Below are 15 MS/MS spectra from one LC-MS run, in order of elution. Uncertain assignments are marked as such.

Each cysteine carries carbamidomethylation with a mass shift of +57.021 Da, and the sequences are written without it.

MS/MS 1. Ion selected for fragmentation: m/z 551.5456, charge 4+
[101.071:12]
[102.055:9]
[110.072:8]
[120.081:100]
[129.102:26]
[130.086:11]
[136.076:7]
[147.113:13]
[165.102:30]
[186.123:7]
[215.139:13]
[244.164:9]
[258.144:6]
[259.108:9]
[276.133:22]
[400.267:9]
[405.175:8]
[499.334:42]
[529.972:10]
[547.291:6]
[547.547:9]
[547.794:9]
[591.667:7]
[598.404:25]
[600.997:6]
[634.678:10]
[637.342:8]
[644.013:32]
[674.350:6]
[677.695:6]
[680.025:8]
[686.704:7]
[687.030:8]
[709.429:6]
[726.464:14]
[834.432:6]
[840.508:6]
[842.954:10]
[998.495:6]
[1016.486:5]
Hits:
  FQEIINRSSSEANQVVRPK picked at isotope +1 [almost certain]
Peak labels: y1 at 147.113; y2 at 244.164; y3 at 400.267; y4 at 499.334; y5 at 598.404; y6 at 726.464; y7 at 840.508; y15++ at 842.954; b2 at 276.133; b3 at 405.175; y1-H2O at 129.102; y1-NH3 at 130.086; y6-NH3 at 709.429; y15-NH3++ at 834.432; b2-NH3 at 259.108; imm(Q) at 101.071; imm(E) at 102.055; imm(F) at 120.081

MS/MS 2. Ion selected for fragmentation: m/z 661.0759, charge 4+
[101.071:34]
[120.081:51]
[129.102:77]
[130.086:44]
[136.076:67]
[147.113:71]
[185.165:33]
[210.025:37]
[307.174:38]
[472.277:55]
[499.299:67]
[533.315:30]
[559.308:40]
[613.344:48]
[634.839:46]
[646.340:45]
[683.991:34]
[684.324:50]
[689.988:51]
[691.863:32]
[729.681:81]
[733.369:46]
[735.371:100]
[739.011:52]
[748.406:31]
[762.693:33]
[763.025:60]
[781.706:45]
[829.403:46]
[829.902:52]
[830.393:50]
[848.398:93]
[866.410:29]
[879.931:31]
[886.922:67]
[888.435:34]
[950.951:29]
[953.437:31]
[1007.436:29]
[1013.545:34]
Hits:
  TRLQNQQN(+0.98)GQRVYTSMSDCLIK [highly likely]
Peak labels: y1 at 147.113; y4 at 533.315; y6 at 735.371; y7 at 866.410; y8 at 953.437; y14++ at 829.403; y15++ at 886.922; y16++ at 950.951; b4 at 499.299; b5 at 613.344; b5++ at 307.174; b15++ at 888.435; y1-H2O at 129.102; y1-NH3 at 130.086; y7-H2O at 848.398; b15-NH3++ at 879.931; imm(Q) at 101.071; imm(Y) at 136.076; y14++ 13C at 829.902

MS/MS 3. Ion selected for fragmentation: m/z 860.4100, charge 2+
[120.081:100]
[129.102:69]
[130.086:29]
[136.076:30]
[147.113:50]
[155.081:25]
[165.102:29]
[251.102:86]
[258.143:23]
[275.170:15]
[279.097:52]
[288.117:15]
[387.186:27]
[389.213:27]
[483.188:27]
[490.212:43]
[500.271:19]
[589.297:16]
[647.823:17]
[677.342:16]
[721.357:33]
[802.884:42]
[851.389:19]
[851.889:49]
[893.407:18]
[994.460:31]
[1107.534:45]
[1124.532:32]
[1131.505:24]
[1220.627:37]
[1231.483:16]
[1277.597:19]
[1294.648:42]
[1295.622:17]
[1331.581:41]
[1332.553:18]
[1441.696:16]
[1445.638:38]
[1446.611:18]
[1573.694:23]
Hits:
  DYFGLTYRDAENQK [highly likely]
Peak labels: y1 at 147.113; y2 at 275.170; y3 at 389.213; y5 at 589.297; y9 at 1124.532; y11 at 1294.648; y11++ at 647.823; y12 at 1441.696; y12++ at 721.357; y13++ at 802.884; b2 at 279.097; b4 at 483.188; b9 at 1131.505; b11 at 1331.581; b12 at 1445.638; b13 at 1573.694; y1-H2O at 129.102; y1-NH3 at 130.086; y2-NH3 at 258.143; y11-NH3 at 1277.597; a2 at 251.102; parent-H2O++ at 851.389; parent-NH3++ at 851.889; imm(F) at 120.081; imm(Y) at 136.076

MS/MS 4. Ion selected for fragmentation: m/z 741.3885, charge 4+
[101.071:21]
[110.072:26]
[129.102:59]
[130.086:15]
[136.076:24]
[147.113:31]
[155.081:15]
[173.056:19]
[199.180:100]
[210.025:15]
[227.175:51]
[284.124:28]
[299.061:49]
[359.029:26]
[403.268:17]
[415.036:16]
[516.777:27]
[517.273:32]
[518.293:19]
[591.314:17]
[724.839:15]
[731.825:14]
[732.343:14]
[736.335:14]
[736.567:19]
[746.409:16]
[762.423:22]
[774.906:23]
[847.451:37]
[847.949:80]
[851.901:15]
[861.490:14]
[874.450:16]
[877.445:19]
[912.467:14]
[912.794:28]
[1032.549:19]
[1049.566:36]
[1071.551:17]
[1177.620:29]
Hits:
  ILENAQRFNQAQSGNIQSTVMLDKQK picked at isotope +1 [highly likely]
Peak labels: y1 at 147.113; y3 at 403.268; y4 at 518.293; y6 at 762.423; y7 at 861.490; y9 at 1049.566; y10 at 1177.620; y14++ at 774.906; y16++ at 874.450; y24+++ at 912.467; b2 at 227.175; y1-H2O at 129.102; y1-NH3 at 130.086; y9-NH3 at 1032.549; y9-NH3++ at 516.777; a2 at 199.180; imm(Q) at 101.071; y24+++ 13C at 912.794

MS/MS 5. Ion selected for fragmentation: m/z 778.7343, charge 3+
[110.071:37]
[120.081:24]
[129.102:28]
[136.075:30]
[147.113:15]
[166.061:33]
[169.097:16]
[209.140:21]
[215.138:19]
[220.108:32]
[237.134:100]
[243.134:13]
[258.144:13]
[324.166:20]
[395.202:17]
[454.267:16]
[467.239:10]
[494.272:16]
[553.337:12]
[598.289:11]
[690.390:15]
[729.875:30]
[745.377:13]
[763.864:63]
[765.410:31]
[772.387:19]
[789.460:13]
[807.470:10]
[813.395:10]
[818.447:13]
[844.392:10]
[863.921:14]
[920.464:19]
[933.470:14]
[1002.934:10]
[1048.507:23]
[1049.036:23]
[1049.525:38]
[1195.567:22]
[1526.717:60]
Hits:
  VHSAVITVPAYFN(+0.98)DSQRQATK picked at isotope +1 [highly likely]
Peak labels: y1 at 147.113; y7 at 818.447; y8 at 933.470; y8++ at 467.239; y9 at 1048.507; y10 at 1195.567; y10++ at 598.289; y13 at 1526.717; y13++ at 763.864; y14++ at 813.395; y15++ at 863.921; y16++ at 920.464; y19++ at 1049.036; y20+++ at 745.377; b2 at 237.134; b3 at 324.166; b4 at 395.202; b5 at 494.272; b8 at 807.470; y1-H2O at 129.102; b7-H2O at 690.390; b8-H2O at 789.460; a2 at 209.140; parent-H2O+++ at 772.387; int(PA) at 169.097; int(IT) at 215.138; int(SAV) at 258.144; imm(H) at 110.071; imm(F) at 120.081; imm(Y) at 136.075

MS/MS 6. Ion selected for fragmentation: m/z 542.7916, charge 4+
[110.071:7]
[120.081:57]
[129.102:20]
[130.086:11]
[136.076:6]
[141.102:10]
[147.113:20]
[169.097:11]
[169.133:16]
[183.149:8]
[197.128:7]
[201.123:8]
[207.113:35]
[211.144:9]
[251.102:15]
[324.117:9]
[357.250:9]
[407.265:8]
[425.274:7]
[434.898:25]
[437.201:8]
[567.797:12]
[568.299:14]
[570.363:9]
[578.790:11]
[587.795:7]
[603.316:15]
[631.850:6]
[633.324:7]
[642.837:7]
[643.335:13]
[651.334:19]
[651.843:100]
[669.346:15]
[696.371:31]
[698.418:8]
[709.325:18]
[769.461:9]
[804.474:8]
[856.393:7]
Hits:
  EDPLLTPVPASENPFREKK picked at isotope +1 [highly likely]
Peak labels: y1 at 147.113; y6 at 804.474; y9++ at 567.797; y10++ at 603.316; y11++ at 651.843; y11+++ at 434.898; b5 at 568.299; b6 at 669.346; y1-H2O at 129.102; y1-NH3 at 130.086; y11-H2O++ at 642.837; y11-NH3++ at 643.335; b3-H2O at 324.117; b4-H2O at 437.201; b6-H2O at 651.334; int(PA-CO) at 141.102; int(PA) at 169.097; int(PV-CO) at 169.133; int(PL-CO) at 183.149; int(PV) at 197.128; int(PL) at 211.144; int(PLLT) at 425.274; imm(F) at 120.081

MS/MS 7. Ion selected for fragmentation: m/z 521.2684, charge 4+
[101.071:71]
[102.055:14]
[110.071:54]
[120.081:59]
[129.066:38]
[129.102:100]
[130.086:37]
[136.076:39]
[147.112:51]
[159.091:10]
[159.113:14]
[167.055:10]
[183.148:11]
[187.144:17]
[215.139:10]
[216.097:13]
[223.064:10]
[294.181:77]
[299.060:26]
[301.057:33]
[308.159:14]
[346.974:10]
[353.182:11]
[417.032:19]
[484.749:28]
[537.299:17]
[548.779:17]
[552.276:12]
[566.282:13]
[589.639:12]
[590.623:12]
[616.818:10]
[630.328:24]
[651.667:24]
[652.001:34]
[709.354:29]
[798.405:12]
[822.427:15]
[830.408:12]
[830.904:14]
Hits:
  GASVIRM(+15.99)LHDYIGDKDFK picked at isotope +1 [highly likely]
Peak labels: y1 at 147.112; y2 at 294.181; y4 at 537.299; y6 at 709.354; y7 at 822.427; y14+++ at 589.639; y16+++ at 651.667; b2 at 129.066; b3 at 216.097; b10++ at 548.779; y1-H2O at 129.102; y1-NH3 at 130.086; a2 at 101.071; imm(H) at 110.071; imm(F) at 120.081; imm(Y) at 136.076; y16+++ 13C at 652.001

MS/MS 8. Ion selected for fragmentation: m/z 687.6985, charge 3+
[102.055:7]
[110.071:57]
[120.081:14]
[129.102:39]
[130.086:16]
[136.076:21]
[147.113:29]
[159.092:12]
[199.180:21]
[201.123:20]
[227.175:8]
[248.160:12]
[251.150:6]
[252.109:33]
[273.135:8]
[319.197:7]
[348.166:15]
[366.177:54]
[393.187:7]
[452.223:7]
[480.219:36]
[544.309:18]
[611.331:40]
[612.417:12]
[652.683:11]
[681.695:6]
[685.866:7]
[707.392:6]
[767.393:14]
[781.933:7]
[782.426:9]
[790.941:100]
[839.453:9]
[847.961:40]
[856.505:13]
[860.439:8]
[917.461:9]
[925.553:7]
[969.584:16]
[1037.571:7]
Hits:
  LLNWYGCVEGQQPIVRK picked at isotope +1 [highly likely]
Peak labels: y1 at 147.113; y5 at 612.417; y8 at 925.553; y12++ at 685.866; y13++ at 767.393; y14++ at 860.439; y15++ at 917.461; b2 at 227.175; y1-H2O at 129.102; y1-NH3 at 130.086; y9-NH3 at 1037.571; a2 at 199.180; parent-NH3+++ at 681.695; imm(E) at 102.055; imm(Y) at 136.076; imm(W) at 159.092

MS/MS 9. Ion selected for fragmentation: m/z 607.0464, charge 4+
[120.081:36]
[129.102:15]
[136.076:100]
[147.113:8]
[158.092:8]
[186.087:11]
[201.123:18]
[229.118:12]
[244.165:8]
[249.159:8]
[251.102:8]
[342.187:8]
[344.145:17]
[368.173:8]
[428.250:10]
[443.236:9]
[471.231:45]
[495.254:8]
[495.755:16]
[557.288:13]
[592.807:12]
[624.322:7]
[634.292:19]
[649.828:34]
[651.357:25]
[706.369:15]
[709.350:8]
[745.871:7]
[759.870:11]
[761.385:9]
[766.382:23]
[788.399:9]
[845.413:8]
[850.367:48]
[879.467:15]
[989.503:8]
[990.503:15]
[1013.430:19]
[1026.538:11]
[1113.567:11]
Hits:
  RGQEYTDYINASFIDGYRQK picked at isotope +1 [almost certain]
Peak labels: y1 at 147.113; y5 at 651.357; y6 at 766.382; y7 at 879.467; y8 at 1026.538; y9 at 1113.567; y9++ at 557.288; y10++ at 592.807; y11++ at 649.828; y12++ at 706.369; y14++ at 845.413; b3 at 342.187; b4 at 471.231; b5 at 634.292; b6++ at 368.173; b7 at 850.367; b8 at 1013.430; y1-H2O at 129.102; a4 at 443.236; int(GQ-CO) at 158.092; int(GQ) at 186.087; int(ID-CO) at 201.123; int(ID) at 229.118; imm(F) at 120.081; imm(Y) at 136.076

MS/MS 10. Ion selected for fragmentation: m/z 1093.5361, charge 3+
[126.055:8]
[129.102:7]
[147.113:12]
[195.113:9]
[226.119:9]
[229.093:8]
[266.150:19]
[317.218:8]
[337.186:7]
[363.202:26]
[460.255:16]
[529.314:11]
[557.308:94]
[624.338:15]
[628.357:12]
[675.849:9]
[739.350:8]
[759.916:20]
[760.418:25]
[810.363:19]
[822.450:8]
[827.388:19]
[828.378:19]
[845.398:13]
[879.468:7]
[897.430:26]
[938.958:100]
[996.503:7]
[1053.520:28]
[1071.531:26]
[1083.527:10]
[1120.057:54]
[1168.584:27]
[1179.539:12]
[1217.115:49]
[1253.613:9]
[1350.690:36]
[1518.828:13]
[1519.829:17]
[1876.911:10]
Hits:
  NNTTELTAPPPPPAPPATCPSLGVGTDTNYVK picked at isotope +1 [highly likely]
Peak labels: y1 at 147.113; y5 at 624.338; y8 at 897.430; y9 at 996.503; y10 at 1053.520; y13 at 1350.690; y13++ at 675.849; y18 at 1876.911; y18++ at 938.958; y21++ at 1071.531; y22++ at 1120.057; y23++ at 1168.584; y24++ at 1217.115; b2 at 229.093; b8 at 845.398; y1-H2O at 129.102; b8-H2O at 827.388; b8-NH3 at 828.378; int(PP) at 195.113; int(APP) at 266.150; int(APPA) at 337.186; int(APPP) at 363.202; int(PPPPA) at 460.255; int(PPPPPA) at 557.308

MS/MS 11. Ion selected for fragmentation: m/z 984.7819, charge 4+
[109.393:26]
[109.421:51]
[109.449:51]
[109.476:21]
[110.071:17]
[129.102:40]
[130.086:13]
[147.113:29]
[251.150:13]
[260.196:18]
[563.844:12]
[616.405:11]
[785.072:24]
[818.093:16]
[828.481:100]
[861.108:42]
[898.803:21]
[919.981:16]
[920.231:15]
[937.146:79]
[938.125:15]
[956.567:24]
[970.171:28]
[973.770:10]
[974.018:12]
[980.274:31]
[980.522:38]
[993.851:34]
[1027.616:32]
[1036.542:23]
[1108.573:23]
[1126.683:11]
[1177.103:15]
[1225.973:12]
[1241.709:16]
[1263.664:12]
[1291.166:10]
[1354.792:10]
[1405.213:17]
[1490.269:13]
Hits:
  IHEEEVRELQEQLARQQVHVELDVAKPDLTAALK picked at isotope +1 [highly likely]
Peak labels: y1 at 147.113; y2 at 260.196; y6 at 616.405; y8 at 828.481; y9 at 956.567; y10 at 1027.616; y11 at 1126.683; y11++ at 563.844; y12 at 1241.709; y13 at 1354.792; b2 at 251.150; b18++ at 1108.573; b19++ at 1177.103; b19+++ at 785.072; b20+++ at 818.093; b21++ at 1291.166; b21+++ at 861.108; b22+++ at 898.803; b23++ at 1405.213; b23+++ at 937.146; b24+++ at 970.171; b25++ at 1490.269; b25+++ at 993.851; b26+++ at 1036.542; b32+++ at 1225.973; b33+++ at 1263.664; y1-H2O at 129.102; y1-NH3 at 130.086; parent-NH3++++ at 980.274; imm(H) at 110.071; parent-NH3++++ 13C at 980.522

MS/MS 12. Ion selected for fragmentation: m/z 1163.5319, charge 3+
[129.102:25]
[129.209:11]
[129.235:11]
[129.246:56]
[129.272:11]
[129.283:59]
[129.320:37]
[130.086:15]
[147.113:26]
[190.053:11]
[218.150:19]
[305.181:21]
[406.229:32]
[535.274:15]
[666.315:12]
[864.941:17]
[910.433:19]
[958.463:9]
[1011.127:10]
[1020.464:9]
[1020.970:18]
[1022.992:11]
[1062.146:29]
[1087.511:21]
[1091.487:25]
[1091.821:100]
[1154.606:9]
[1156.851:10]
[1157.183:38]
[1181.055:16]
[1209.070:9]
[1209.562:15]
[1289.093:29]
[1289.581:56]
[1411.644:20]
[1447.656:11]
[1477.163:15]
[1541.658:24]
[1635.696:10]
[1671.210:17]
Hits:
  VDLESEREVSSSEGRALAEEWGCPFMETSAK picked at isotope +2 [highly likely]
Peak labels: y1 at 147.113; y2 at 218.150; y3 at 305.181; y4 at 406.229; y5 at 535.274; y6 at 666.315; y8 at 910.433; y18++ at 1020.464; b13 at 1447.656; b19++ at 1022.992; b20++ at 1087.511; b22++ at 1209.070; b23++ at 1289.093; y1-H2O at 129.102; y1-NH3 at 130.086; parent-H2O+++ at 1156.851; parent-NH3+++ at 1157.183; y18++ 13C at 1020.970; b22++ 13C at 1209.562

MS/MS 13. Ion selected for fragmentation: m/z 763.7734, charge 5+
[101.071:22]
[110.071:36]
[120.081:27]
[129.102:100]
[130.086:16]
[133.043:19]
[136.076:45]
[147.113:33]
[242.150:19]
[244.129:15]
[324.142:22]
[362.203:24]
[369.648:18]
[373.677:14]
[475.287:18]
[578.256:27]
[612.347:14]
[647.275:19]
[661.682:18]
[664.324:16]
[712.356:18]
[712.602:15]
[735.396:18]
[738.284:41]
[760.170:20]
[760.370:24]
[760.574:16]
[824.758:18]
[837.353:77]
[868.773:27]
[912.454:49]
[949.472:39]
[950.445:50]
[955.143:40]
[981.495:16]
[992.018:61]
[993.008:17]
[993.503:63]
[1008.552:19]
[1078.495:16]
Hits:
  KN(+0.98)GNYCVLQMDQSYKPDENEVRTLFGLHLSQK picked at isotope +2 [highly likely]
Peak labels: y1 at 147.113; y3 at 362.203; y4 at 475.287; y5 at 612.347; y17++ at 992.018; y17+++ at 661.682; y22+++ at 868.773; y23+++ at 912.454; y24+++ at 955.143; b2 at 244.129; b5 at 578.256; b6 at 738.284; b6++ at 369.648; b7 at 837.353; b8 at 950.445; b9 at 1078.495; y1-H2O at 129.102; y1-NH3 at 130.086; int(LQ) at 242.150; imm(Q) at 101.071; imm(H) at 110.071; imm(F) at 120.081; imm(C(cam)) at 133.043; imm(Y) at 136.076

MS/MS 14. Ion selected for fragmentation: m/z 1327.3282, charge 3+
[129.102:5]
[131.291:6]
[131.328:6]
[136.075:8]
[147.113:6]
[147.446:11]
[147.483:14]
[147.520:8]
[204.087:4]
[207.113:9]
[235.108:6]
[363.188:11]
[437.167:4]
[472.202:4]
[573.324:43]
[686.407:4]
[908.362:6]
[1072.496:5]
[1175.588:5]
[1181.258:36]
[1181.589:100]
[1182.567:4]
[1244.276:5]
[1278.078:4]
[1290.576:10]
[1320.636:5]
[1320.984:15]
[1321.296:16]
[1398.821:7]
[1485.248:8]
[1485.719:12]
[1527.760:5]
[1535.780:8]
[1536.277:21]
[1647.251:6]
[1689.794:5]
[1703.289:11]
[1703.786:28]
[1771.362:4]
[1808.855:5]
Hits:
  AYSDPSTGEPATYGELQQRCRPDQLTGLSLLPLSEK picked at isotope +2 [about even]
Peak labels: y1 at 147.113; y3 at 363.188; y5 at 573.324; y6 at 686.407; y13 at 1398.821; b2 at 235.108; b4 at 437.167; b9 at 908.362; b23++ at 1290.576; y1-H2O at 129.102; a2 at 207.113; parent-NH3+++ at 1320.984; int(PSTGE) at 472.202; imm(Y) at 136.075

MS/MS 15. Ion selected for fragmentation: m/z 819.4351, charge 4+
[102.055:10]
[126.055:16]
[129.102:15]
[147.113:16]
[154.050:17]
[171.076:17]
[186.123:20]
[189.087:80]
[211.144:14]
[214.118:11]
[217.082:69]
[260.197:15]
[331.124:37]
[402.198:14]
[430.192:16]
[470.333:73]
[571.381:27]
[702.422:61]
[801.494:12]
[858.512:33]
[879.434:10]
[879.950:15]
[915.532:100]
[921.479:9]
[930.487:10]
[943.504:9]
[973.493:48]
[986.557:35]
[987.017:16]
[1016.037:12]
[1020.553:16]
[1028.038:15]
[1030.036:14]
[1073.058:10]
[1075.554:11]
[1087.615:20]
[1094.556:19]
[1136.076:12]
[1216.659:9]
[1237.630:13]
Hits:
  SENVQDLLLLDVTPLSLGIETAGGVMTPLIK, carrying a calcium ion in place of two protons (+37.947 Da) at an undetermined site [highly likely]
Peak labels: y1 at 147.113; y2 at 260.197; y4 at 470.333; y5 at 571.381; y6 at 702.422; y7 at 801.494; y8 at 858.512; y9 at 915.532; y11 at 1087.615; y12 at 1216.659; y21++ at 1075.554; b2 at 217.082; b3 at 331.124; b4 at 430.192; y1-H2O at 129.102; a2 at 189.087; a4 at 402.198; int(NV-CO) at 186.123; int(PL) at 211.144; int(NV) at 214.118; imm(E) at 102.055

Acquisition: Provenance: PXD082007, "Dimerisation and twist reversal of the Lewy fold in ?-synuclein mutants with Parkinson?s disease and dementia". The specimen is from Homo sapiens. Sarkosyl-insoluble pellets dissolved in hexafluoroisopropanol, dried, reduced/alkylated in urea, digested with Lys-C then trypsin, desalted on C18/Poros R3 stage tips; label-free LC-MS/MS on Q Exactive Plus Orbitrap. Sample conditions: material: brain; extract: sarkosyl-insoluble fraction; clinical group: Parkinson's disease; method: label-free LC-MS/MS, Q Exactive Plus. Peptides were generated by digestion with trypsin. Acquired with HCD fragmentation.